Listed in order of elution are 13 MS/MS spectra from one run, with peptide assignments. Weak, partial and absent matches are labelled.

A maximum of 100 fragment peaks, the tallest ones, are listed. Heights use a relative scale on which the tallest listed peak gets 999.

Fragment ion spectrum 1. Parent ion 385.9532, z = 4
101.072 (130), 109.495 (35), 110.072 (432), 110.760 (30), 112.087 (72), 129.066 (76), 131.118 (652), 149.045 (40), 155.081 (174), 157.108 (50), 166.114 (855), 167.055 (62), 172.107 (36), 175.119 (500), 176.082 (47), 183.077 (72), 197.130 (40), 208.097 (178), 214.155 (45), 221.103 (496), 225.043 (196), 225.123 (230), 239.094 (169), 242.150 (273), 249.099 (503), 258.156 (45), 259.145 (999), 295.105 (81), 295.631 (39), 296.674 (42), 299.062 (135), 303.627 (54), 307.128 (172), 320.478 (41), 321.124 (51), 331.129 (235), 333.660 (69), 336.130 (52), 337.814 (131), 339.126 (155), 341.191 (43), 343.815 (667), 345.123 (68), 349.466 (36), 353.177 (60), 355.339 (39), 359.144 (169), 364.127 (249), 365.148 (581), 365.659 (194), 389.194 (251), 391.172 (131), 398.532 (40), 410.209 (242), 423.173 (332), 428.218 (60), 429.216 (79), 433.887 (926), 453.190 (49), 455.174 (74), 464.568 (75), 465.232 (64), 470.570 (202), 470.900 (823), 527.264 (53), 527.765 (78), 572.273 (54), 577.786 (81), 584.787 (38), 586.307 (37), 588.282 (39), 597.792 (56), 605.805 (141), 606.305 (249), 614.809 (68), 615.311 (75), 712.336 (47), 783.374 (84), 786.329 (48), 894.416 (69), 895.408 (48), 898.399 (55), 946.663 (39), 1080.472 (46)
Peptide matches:
1. LQAGTGRPQDAN(deam)RR - secure, 98%
Explained peaks: Q immonium at 101.072, R-NH3 immonium at 112.087, y1-H2O at 157.108, y2^2 at 166.114, y1 at 175.119, a2 at 214.155, b2-NH3 at 225.123, b2 at 242.150, y4^2 at 259.145, b4-NH3 at 353.177, y11^3 at 410.209, y7^2 at 429.216, y12^3 at 433.887, y9-NH3^2 at 527.264, y10-NH3^2 at 577.786, y10^2 at 586.307, y11^2 at 614.809, y11^2 M+1 at 615.311

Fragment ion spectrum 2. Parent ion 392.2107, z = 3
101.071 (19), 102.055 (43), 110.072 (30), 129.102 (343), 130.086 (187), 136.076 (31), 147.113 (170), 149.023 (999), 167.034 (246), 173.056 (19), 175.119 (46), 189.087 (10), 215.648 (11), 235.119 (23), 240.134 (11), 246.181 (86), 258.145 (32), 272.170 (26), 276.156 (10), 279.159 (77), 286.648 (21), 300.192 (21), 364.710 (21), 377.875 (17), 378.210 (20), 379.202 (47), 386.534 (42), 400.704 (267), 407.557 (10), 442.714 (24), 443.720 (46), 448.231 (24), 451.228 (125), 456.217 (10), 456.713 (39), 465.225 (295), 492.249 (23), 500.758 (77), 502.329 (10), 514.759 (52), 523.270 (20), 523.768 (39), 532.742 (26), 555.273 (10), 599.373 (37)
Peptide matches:
1. (carb)-TRDRLDEVK - favoured, 80%
Explained peaks: E immonium at 102.055, y1-H2O at 129.102, y1-NH3 at 130.086, y1 at 147.113, y2 at 246.181, b4^2 at 286.648, precursor-NH3^3 at 386.534, b6^2 at 400.704, b7-H2O^2 at 456.217, b7-NH3^2 at 456.713, b7^2 at 465.225, b8^2 at 514.759

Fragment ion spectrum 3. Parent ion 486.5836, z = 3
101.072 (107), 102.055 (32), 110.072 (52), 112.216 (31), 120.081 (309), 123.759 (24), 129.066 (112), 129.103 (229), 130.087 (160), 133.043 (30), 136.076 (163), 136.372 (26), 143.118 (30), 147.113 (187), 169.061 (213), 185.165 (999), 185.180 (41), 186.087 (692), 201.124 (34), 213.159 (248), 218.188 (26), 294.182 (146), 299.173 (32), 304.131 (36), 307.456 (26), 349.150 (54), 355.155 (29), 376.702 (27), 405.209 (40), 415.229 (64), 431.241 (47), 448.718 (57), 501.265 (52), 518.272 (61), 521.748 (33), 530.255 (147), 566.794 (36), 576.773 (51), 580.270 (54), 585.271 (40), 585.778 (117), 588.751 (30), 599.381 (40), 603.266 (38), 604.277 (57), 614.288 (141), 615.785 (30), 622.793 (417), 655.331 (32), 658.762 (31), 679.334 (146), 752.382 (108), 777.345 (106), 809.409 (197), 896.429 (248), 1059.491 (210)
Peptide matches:
1. VLGQYSGPHSHFK selected as M+1 - secure, 99%
Explained peaks: Q immonium at 101.072, H immonium at 110.072, F immonium at 120.081, y1-H2O at 129.103, y1-NH3 at 130.087, Y immonium at 136.076, y1 at 147.113, a2 at 185.165, int GQ at 186.087, b2 at 213.159, y2 at 294.182, int LGQ at 299.173, int GQY at 349.150, y6^2 at 376.702, y7^2 at 405.209, y3 at 431.241, y8^2 at 448.718, y4 at 518.272, y9-NH3^2 at 521.748, y9^2 at 530.255, y10-H2O^2 at 585.271, y10-NH3^2 at 585.778, y11-NH3^2 at 614.288, y11^2 at 622.793, y5 at 655.331, y12^2 at 679.334, y6 at 752.382, y7 at 809.409, y8 at 896.429, y9 at 1059.491

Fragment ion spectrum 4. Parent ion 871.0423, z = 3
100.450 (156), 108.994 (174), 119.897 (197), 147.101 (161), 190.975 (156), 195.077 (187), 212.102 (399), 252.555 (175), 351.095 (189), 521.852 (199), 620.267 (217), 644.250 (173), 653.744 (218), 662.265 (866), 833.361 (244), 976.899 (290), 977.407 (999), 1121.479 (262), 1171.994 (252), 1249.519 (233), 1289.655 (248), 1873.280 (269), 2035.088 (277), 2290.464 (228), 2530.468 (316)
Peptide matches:
1. NPGTSTTPSQPNSAGVQDTEMGPC(cam)R + a sodium ion in place of a proton (+21.982 Da) (site open) - uncertain, 40%
Explained peaks: b2-NH3 at 195.077, b2 at 212.102, y5 at 620.267, y18^2 at 976.899, y21^2 at 1121.479, y22^2 at 1171.994

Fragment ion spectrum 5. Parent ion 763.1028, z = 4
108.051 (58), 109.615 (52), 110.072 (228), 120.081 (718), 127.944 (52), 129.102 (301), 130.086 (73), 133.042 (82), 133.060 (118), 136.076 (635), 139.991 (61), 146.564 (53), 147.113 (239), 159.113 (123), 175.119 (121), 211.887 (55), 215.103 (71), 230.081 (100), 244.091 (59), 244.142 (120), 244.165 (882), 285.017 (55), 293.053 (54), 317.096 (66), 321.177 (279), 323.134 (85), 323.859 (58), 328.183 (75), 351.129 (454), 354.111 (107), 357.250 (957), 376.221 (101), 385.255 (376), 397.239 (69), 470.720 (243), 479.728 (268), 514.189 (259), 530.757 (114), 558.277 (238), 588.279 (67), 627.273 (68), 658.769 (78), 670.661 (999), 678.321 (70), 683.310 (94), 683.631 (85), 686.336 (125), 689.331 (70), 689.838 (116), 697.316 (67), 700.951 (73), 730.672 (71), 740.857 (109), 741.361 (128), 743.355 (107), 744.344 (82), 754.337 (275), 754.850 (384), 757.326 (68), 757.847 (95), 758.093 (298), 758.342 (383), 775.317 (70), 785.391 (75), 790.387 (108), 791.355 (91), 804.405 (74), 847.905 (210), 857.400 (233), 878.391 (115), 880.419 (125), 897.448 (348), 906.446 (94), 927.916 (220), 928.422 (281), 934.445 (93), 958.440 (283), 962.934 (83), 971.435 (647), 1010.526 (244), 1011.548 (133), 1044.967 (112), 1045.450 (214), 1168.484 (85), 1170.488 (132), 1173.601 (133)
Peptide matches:
1. SRWQQGNTFSC(cam)SVMHEALHNHYTQK selected as M+3 - secure, 99%
Explained peaks: H immonium at 110.072, F immonium at 120.081, y1-H2O at 129.102, y1-NH3 at 130.086, C(cam) immonium at 133.042, Y immonium at 136.076, y1 at 147.113, b2 at 244.142, y3 at 376.221, b8-H2O^2 at 470.720, b8^2 at 479.728, b4 at 558.277, b5 at 686.336, y11^2 at 689.331, y11^2 M+1 at 689.838, y18^3 at 730.672, b6 at 743.355, y12^2 at 754.850, precursor-H2O^4 at 757.847, precursor-NH3^4 at 758.093, precursor-NH3^4 M+1 at 758.342, y6 at 790.387, y13^2 at 804.405, y14^2 at 847.905, b7 at 857.400, y15^2 at 927.916, y15^2 M+1 at 928.422, b8 at 958.440, y16-NH3^2 at 962.934, y16^2 at 971.435, y17^2 at 1044.967

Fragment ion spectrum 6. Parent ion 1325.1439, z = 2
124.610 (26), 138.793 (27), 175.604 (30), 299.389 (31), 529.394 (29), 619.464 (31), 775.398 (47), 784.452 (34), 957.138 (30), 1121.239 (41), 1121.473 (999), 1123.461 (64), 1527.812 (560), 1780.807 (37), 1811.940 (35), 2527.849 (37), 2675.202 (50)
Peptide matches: unknown

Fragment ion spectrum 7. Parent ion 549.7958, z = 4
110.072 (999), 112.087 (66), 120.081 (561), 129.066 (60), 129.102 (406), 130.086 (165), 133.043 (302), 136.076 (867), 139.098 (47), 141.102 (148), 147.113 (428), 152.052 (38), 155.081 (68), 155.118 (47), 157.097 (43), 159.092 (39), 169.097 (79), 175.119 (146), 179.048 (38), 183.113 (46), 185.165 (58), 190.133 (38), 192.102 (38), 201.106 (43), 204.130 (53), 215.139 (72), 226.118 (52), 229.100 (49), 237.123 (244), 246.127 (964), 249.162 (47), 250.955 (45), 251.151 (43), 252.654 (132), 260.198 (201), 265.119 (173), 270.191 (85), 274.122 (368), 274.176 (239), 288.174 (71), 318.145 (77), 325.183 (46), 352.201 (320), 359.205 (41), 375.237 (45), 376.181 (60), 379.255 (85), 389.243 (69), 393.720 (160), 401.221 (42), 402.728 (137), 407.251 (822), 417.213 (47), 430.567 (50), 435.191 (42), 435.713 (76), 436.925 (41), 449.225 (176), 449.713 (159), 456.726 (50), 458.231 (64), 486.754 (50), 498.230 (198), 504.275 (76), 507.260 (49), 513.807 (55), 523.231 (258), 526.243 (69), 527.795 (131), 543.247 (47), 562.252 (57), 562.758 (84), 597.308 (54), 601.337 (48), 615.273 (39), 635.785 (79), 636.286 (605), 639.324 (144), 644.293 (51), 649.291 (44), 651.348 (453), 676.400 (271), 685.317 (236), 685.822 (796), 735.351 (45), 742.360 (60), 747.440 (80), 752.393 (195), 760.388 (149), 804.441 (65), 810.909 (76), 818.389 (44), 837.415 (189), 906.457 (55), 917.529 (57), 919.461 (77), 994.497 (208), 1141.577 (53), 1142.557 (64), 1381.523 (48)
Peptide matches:
1. RLHPAGATIHFSC(cam)APGYVLK selected as M+1 - secure, 99%
Explained peaks: H immonium at 110.072, R-NH3 immonium at 112.087, F immonium at 120.081, int AG at 129.066, y1-H2O at 129.102, y1-NH3 at 130.086, C(cam) immonium at 133.043, Y immonium at 136.076, int PA-CO at 141.102, y1 at 147.113, int PG at 155.081, int PA at 169.097, b3^2 at 204.130, int TI at 215.139, int PAG at 226.118, int LH at 251.151, b4^2 at 252.654, y2 at 260.198, b2 at 270.191, b5^2 at 288.174, int PGY at 318.145, b7^2 at 352.201, a3 at 379.255, b3-H2O at 389.243, b8-H2O^2 at 393.720, b11^3 at 401.221, b8^2 at 402.728, b3 at 407.251, int PGYV at 417.213, b14^3 at 507.260, b10^2 at 527.795, b11^2 at 601.337, y6 at 676.400, y7 at 747.440, b14^2 at 760.388, b8 at 804.441, y15^2 at 810.909, b16^2 at 837.415, b9 at 917.529, y9 at 994.497, y10 at 1141.577

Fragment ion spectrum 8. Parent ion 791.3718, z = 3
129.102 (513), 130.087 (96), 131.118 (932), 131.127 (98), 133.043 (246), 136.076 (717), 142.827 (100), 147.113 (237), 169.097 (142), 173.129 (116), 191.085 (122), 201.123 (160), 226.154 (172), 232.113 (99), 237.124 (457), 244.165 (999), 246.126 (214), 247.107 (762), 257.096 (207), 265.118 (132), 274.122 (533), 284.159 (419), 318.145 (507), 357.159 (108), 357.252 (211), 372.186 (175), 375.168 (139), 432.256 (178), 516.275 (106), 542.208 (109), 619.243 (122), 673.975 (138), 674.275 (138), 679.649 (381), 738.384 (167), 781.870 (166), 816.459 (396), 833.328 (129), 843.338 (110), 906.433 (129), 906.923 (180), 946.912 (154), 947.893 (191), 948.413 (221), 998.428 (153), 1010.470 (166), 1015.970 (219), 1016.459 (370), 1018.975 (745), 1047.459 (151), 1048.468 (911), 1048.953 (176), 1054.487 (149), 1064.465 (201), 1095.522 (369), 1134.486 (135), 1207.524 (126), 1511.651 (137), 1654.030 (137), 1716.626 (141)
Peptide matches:
1. YTAPQAEGDSEGLSQGLVDREK with a sodium ion in place of a proton (+21.982 Da); the site is not settled - uncertain, 40%
Explained peaks: y1-H2O at 129.102, y1-NH3 at 130.087, Y immonium at 136.076, y1 at 147.113, a2 at 237.124, b2-H2O at 247.107, b2 at 265.118, b3-H2O at 318.145, y3 at 432.256, y9^2 at 516.275, y19^3 at 679.649, y7 at 816.459, y17^2 at 906.433, y19-NH3^2 at 1010.470, y19^2 at 1018.975, y20^2 at 1054.487

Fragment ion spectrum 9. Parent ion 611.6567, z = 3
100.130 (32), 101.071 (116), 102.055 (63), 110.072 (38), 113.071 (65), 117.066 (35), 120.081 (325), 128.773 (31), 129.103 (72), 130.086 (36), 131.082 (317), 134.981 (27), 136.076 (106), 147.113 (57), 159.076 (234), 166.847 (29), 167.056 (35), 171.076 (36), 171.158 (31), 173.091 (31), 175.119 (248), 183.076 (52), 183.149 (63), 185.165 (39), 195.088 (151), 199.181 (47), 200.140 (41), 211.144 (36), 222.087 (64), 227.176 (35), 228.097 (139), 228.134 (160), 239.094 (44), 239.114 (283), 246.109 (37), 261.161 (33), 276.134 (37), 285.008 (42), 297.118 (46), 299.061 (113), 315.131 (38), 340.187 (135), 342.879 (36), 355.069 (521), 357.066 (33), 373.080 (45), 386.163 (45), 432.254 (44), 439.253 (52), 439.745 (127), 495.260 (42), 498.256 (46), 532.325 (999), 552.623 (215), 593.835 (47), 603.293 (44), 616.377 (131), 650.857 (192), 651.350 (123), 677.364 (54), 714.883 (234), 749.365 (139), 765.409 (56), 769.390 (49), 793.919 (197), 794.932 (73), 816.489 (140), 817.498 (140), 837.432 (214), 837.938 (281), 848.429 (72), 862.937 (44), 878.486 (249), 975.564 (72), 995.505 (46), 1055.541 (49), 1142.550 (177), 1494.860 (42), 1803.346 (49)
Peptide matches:
1. ASSGTQNNVLRGDPFIR selected as M+1 - probable, 90%
Explained peaks: Q immonium at 101.071, F immonium at 120.081, a2 at 131.082, b2 at 159.076, y1 at 175.119, b3-H2O at 228.097, b3 at 246.109, b5-H2O at 386.163, y4 at 532.325, y10^2 at 593.835, y11^2 at 650.857, y12^2 at 714.883, y13^2 at 765.409, y14^2 at 793.919, y15^2 at 837.432, y15^2 M+1 at 837.938

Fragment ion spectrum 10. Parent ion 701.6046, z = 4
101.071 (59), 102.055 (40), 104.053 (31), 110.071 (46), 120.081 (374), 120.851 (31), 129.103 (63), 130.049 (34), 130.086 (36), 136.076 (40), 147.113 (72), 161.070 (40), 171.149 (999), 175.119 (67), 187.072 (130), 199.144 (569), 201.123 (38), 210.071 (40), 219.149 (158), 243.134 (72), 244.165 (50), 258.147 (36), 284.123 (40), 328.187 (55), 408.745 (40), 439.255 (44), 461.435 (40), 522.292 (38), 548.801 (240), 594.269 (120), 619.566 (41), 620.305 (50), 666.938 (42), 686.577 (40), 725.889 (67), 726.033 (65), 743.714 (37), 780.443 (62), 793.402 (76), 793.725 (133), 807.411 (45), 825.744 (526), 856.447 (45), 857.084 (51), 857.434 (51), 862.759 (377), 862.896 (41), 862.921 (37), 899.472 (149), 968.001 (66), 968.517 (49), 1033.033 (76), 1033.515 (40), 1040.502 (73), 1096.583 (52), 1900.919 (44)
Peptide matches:
1. VVEPGEQEHSFIFNIMEIQPFRR selected as M+1 - favoured, 80%
2. VVEPGEQ(deam)EHSFIFNIMEIQPFRR - outside chance, 10%
Explained peaks (best match): Q immonium at 101.071, E immonium at 102.055, M immonium at 104.053, H immonium at 110.071, F immonium at 120.081, a2 at 171.149, y1 at 175.119, int GE at 187.072, b2 at 199.144, int EI at 243.134, int EPG at 284.123, b3 at 328.187, y6^2 at 408.745, y11^2 at 725.889, y19^3 at 793.402, y20^3 at 825.744, y14^2 at 899.472, y15^2 at 968.001

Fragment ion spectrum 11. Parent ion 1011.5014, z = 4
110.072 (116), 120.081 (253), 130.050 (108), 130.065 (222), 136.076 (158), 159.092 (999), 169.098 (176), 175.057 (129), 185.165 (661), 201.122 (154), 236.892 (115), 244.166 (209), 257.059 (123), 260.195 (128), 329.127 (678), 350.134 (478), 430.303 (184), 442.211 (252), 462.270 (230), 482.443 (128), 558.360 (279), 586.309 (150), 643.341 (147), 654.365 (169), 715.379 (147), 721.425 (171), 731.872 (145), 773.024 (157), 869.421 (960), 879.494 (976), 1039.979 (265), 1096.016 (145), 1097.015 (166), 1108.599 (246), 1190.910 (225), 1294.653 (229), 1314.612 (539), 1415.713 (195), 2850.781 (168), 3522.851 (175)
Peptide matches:
1. VIPAC(cam)LPSPNYVVADRTEC(cam)FITGWGETQGTYGAGLLK selected as M+2 - outside chance, 35%
2. VIPAC(cam)LPSPN(deam)YVVADRTEC(cam)FITGWGETQGTYGAGLLK selected as M+1 - outside chance, 25%
Explained peaks (best match): F immonium at 120.081, Y immonium at 136.076, W immonium at 159.092, int PA at 169.098, a2 at 185.165, y2 at 260.195, int PAC(cam) at 329.127, y4 at 430.303, int IPAC(cam) at 442.211, y6 at 558.360, b6 at 654.365, y7 at 721.425, y14-H2O^2 at 731.872, y9 at 879.494, y11 at 1108.599, y13 at 1294.653

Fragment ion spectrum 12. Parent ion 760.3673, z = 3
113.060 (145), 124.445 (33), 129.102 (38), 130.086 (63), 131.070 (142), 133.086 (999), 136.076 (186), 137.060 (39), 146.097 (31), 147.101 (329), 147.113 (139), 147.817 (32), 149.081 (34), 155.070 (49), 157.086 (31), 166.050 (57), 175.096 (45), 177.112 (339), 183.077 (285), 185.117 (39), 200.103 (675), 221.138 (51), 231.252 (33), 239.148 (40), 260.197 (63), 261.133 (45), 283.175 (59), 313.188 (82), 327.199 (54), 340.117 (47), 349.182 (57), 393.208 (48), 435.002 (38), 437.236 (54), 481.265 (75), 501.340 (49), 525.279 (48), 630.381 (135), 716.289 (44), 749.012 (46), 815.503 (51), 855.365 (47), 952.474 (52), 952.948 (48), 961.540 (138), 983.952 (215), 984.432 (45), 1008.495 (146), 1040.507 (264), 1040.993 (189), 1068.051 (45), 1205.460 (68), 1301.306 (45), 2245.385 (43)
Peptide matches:
1. AQLSNDFDEYIM(ox)AIEQIIK and a sodium ion in place of a proton (+21.982 Da), position not fixed by the fragments - uncertain, 40%
Explained peaks: y1-H2O at 129.102, y1-NH3 at 130.086, Y immonium at 136.076, y1 at 147.113, b2-NH3 at 183.077, b2 at 200.103, y2 at 260.197, b3 at 313.188, y4 at 501.340, y5 at 630.381, y8 at 961.540, y16^2 at 983.952, y17-CH4SO^2 at 1008.495, y17^2 at 1040.507, b10 at 1205.460

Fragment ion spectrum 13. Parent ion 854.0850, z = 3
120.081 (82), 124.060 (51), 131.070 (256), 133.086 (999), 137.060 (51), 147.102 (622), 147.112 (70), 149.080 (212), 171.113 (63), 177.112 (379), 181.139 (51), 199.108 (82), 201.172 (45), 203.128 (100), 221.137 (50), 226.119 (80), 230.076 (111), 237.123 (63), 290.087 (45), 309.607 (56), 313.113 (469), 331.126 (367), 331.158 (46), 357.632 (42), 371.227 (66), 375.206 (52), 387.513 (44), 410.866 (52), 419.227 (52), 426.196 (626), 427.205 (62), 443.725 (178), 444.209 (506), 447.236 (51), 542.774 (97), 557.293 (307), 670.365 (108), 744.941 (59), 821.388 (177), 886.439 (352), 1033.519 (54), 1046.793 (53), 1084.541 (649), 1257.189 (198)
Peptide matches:
1. (carb)-GETLLLEC(cam)FAEGLPTPQVDWNK - uncertain, 40%
Explained peaks: F immonium at 120.081, y1 at 147.112, int GL at 171.113, int PT at 199.108, int PQ at 226.119, b2 at 230.076, b3-H2O at 313.113, b3 at 331.126, b4-H2O at 426.196, y7^2 at 443.725, b4 at 444.209, y3 at 447.236, y9^2 at 542.774, b5 at 557.293, y7 at 886.439, y9 at 1084.541

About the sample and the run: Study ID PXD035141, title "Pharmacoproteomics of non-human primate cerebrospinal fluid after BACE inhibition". The specimen is from Macaca mulatta. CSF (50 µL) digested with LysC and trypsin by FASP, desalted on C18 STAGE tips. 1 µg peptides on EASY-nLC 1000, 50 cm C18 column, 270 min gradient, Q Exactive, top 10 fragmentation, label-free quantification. Sample conditions: material: cerebrospinal fluid. The protein sample was treated with trypsin for digestion. Peptides were fragmented with HCD and the spectra were recorded on Q Exactive.